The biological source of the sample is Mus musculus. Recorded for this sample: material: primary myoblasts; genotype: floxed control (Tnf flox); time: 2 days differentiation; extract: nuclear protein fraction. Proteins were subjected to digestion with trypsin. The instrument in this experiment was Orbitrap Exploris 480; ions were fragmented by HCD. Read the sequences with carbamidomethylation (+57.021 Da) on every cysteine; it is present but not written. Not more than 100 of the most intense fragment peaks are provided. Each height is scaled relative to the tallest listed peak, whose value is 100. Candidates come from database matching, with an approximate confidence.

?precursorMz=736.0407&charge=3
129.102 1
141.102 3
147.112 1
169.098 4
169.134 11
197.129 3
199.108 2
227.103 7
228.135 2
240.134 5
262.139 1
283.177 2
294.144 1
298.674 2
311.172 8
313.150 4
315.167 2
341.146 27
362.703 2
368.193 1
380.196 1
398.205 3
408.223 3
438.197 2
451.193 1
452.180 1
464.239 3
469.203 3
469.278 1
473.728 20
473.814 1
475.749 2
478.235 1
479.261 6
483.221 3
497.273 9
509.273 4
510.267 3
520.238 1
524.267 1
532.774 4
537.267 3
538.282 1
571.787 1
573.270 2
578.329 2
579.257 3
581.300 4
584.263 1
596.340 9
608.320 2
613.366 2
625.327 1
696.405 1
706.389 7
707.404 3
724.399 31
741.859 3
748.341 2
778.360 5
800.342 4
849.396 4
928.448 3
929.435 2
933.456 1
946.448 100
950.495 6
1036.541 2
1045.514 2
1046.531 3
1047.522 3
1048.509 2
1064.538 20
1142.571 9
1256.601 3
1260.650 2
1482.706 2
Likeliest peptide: PAAASVVQPENPVPAAQDTTDK 99%
Modifications: none; Molecular formula: C94H152N26O35; Calculated monoisotopic mass: 2205.0913 Da; Matched intensity: 87%; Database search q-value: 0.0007; Observed mass: 2205.100 Da; Order taken from the database: P1-A2, P9-E10, A16-Q17
Explained peaks: {"y1-H2O": 129.102, "a2": 141.102, "y1": 147.112, "b2": 169.098, "internal PV-CO": 169.134, "internal PV": 197.129, "internal PE-CO": 199.108, "internal PE": 227.103, "internal VQ": 228.135, "b3": 240.134, "y2": 262.139, "a4": 283.177, "b4": 311.172, "internal PEN": 341.146, "internal PAAQ": 368.193, "b5-H2O": 380.196, "b5": 398.205, "internal NPVP": 408.223, "internal PENP": 438.197, "y4": 464.239, "internal QPEN": 469.203, "a6": 469.278, "y9++": 473.728, "b6-H2O": 479.261, "internal PAAQD": 483.221, "b6": 497.273, "internal PENPV": 537.267, "y11++": 571.787, "b7-H2O": 578.329, "y5": 579.257, "b7": 596.340, "a8": 696.405, "b8-H2O": 706.389, "b8": 724.399, "y14++": 741.859, "y7": 778.360, "y8": 849.396, "y9-H2O": 928.448, "b10-NH3": 933.456, "y9": 946.448, "b10": 950.495, "a11": 1036.541, "y10": 1045.514, "b11-H2O": 1046.531, "b11-NH3": 1047.522, "b11": 1064.538, "y11": 1142.571, "y12": 1256.601, "b13": 1260.650, "y14": 1482.706}